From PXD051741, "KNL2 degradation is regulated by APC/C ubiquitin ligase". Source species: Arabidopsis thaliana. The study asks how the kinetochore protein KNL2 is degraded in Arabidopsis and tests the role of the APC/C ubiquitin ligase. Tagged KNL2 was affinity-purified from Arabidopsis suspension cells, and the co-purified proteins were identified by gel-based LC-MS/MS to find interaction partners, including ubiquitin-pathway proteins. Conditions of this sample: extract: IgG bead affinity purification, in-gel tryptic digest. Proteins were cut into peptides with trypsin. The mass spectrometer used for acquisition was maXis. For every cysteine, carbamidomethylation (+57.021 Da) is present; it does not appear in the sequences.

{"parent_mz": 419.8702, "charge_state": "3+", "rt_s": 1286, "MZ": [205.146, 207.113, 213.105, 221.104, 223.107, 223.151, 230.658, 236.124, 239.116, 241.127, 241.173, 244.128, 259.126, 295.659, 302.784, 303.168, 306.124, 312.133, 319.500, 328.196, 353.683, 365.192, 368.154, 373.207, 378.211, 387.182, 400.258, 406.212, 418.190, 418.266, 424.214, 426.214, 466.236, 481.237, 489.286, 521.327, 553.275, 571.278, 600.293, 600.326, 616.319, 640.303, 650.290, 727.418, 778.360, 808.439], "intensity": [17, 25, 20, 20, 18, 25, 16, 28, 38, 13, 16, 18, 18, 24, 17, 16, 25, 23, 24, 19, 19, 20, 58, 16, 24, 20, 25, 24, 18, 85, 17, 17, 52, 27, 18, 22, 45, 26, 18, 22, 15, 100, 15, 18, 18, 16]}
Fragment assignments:
y4 466.236
y5 553.275
y6 640.303
b2 239.116
b3 368.154
b4 481.237
b4(2+) 241.127
b2-H2O 221.104
b5-H2O 600.293
Rank 1: THEIHSSYAGR
Reliability: 99%
Alternatives: nothing close
PTMs: none
Mass error: -0.8 ppm
Intensity explained: 31%
Bonds covered: 6 of 10
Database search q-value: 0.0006
Termini: one end was not made by the enzyme